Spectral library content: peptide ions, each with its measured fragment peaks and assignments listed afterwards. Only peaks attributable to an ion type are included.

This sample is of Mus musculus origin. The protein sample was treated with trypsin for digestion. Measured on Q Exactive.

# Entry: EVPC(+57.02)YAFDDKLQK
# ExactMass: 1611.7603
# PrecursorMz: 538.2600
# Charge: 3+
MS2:
120.081 = 75 (imm F)
129.103 = 100 (y(1)-18)
130.087 = 22 (y(1)-17)
136.076 = 38 (imm Y)
138.091 = 8 (y(2)^2)
147.113 = 34 (y(1))
201.124 = 97 (a(2))
211.108 = 8 (b(2)-18)
229.119 = 12 (b(2))
257.161 = 10 (y(2)-18)
258.145 = 9 (y(2)-17)
275.170 = 14 (y(2))
316.193 = 13 (y(5)^2)
388.256 = 13 (y(3))
395.139 = 12 (internal C(+57.02)YA)
421.153 = 28 (internal PC(+57.02)Y)
462.223 = 17 (y(11)^3)
492.192 = 24 (internal PC(+57.02)YA)
516.349 = 9 (y(4))
631.381 = 14 (y(5))
746.404 = 10 (y(6))
893.481 = 9 (y(7))
964.516 = 14 (y(8))
1127.581 = 13 (y(9))
$$$$
Estimated confidence: 0.99

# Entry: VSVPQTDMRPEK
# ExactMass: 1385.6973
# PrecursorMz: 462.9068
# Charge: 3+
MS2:
101.072 = 22 (imm Q)
102.056 = 14 (imm E)
104.053 = 12 (imm M)
129.103 = 100 (y(1)-18)
130.087 = 23 (y(1)-17)
147.113 = 39 (y(1))
159.113 = 57 (a(2))
169.097 = 30 (b(2)-18)
187.108 = 38 (b(2))
258.146 = 8 (y(2)-18)
268.166 = 12 (b(3)-18)
330.679 = 17 (y(5)^2)
373.209 = 9 (y(3))
442.192 = 10 (internal PQTD)
493.741 = 9 (y(8)-18^2)
494.236 = 17 (y(8)-17^2)
542.268 = 11 (y(9)-18^2)
551.273 = 89 (y(9)^2)
660.350 = 39 (y(5))
710.335 = 10 (b(7)-17)
775.371 = 11 (y(6))
876.423 = 42 (y(7))
987.464 = 9 (y(8)-17)
1004.484 = 22 (y(8))
$$$$
Estimated confidence: 0.99

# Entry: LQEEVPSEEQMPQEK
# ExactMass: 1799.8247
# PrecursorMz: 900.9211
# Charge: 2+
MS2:
217.081 = 3 (internal SE)
225.123 = 13 (b(2)-17)
226.119 = 4 (internal PQ)
241.082 = 10 (internal EE-18)
242.150 = 43 (b(2))
258.109 = 13 (internal QE)
259.092 = 15 (internal EE)
314.134 = 4 (internal PSE)
340.152 = 5 (internal EEV-18)
355.160 = 11 (internal PQE)
358.160 = 14 (internal EEV)
369.138 = 5 (internal QEE-18)
371.194 = 16 (b(3))
387.152 = 5 (internal QEE)
486.218 = 4 (internal QEEV)
500.234 = 24 (b(4))
501.267 = 65 (y(4))
571.235 = 6 (internal PSEEQ)
601.770 = 5 (y(10)^2)
632.304 = 12 (y(5))
702.278 = 13 (internal PSEEQM)
889.394 = 4 (y(7))
1202.540 = 100 (y(10))
1301.610 = 6 (y(11))
1559.683 = 11 (y(13))
$$$$
Estimated confidence: 0.99

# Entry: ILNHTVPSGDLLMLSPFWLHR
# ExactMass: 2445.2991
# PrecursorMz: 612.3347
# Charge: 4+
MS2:
175.119 = 100 (y(1))
199.181 = 28 (a(2))
227.176 = 18 (b(2))
312.177 = 22 (y(2))
357.141 = 56 (internal PSGD)
425.263 = 22 (y(3))
428.235 = 58 (y(6)^2)
471.753 = 21 (y(7)^2)
561.313 = 28 (b(5)-18)
565.308 = 10 (b(11)-18^2)
579.325 = 29 (b(5))
583.309 = 10 (internal PSGDLL)
660.384 = 41 (b(6)-18)
678.396 = 37 (b(6))
758.409 = 33 (y(5))
855.463 = 95 (y(6))
942.495 = 68 (y(7))
1034.528 = 37 (b(10))
1055.577 = 41 (y(8))
1186.620 = 19 (y(9))
$$$$
Estimated confidence: 0.99